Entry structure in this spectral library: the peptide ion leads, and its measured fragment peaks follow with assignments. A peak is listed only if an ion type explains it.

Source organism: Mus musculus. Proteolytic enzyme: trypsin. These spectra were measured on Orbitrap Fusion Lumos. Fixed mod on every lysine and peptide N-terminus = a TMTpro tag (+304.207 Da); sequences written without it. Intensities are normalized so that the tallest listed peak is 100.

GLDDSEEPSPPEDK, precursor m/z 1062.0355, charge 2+
305.215 : 23.8 [intact tag]
362.236 : 18.6 [b1]
451.320 : 46.8 [y1]
566.344 : 15.8 [y2]
590.346 : 23.9 [b3]
705.373 : 38.6 [b4]
792.445 : 19.2 [y4]
889.497 : 100.0 [y5]
921.446 : 24.6 [b6]
1022.498 : 14.6 [a7]
1050.492 : 48.2 [b7]
1073.584 : 34.5 [y7]
Confidence: 99%